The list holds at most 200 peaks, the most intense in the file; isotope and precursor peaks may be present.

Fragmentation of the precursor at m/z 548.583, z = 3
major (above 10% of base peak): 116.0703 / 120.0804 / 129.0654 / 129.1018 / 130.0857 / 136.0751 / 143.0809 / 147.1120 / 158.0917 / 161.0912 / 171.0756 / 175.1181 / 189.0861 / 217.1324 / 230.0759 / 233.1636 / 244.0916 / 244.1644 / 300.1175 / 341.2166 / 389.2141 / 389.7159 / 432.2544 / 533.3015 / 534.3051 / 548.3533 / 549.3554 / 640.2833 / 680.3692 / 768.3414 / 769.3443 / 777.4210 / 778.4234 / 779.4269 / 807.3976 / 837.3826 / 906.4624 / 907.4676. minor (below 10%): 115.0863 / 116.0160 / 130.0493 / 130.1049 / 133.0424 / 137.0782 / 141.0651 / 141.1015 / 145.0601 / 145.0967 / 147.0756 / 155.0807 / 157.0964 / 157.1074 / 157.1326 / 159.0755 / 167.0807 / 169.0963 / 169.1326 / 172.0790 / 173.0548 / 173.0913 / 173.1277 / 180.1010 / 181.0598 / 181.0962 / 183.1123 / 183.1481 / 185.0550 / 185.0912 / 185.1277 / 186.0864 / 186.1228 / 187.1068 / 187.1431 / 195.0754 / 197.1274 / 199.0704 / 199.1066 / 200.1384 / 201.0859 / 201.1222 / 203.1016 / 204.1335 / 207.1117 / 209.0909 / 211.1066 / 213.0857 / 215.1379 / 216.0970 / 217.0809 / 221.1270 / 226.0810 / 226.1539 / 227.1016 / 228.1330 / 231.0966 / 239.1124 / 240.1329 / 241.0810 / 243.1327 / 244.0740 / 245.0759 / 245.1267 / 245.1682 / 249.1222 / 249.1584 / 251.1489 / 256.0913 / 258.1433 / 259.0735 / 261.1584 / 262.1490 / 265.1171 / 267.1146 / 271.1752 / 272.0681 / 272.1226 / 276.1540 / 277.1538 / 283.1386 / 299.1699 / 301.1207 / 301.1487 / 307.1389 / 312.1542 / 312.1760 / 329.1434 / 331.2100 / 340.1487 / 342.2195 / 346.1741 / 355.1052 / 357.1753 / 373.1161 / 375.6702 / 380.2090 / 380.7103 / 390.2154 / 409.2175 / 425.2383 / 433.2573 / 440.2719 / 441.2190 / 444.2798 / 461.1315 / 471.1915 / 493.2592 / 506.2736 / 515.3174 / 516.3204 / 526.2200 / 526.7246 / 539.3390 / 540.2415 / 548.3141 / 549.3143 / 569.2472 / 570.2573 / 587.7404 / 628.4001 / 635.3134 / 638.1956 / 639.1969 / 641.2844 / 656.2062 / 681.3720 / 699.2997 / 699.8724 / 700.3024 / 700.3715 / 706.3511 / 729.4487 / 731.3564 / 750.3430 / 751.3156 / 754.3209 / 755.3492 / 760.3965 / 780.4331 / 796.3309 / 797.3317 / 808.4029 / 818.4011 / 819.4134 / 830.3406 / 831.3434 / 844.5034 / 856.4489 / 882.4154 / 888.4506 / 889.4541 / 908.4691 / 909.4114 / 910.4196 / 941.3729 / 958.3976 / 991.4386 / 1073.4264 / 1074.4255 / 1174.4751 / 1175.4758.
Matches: {"INELTDQMEEEHR": "probable, 90%"}
PTMs: none
Matched intensity: 8%
Bonds covered: 10 of 12
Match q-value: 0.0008
Protein's organism: Sparus aurata
Ions assigned:
- y1, 175.1181
- y2, 312.1760
- y3, 441.2190
- y5, 699.2997
- y6, 830.3406
- y7, 958.3976
- y8, 1073.4264
- y9, 1174.4751
- y9++, 587.7404
- b2, 228.1330
- b3, 357.1753
- y1-H2O, 157.1074
- y1-NH3, 158.0917
- y7-NH3, 941.3729
- y7-NH3++, 471.1915
- b2-NH3, 211.1066
- b3-NH3, 340.1487
- a2, 200.1384
- y5 13C, 700.3024
- y6 13C, 831.3434
- y8 13C, 1074.4255
- y9 13C, 1175.4758
Likely interfering peptide: DGGVQAC[+57.0215]FSR, 2+, precursor 548.74. Ions: b2 173.0548, b3 230.0759, y2 262.1490, b4 329.1434, y3 409.2175, y4 569.2472, y5 640.2833, y6 768.3414

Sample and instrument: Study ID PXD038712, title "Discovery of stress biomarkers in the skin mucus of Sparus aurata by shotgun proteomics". In terms of species, the sample is from Sparus aurata. The sample: material: skin mucus; treatment: hypoxia. Peptides were produced with trypsin as the protease. The measurements were made on Q Exactive.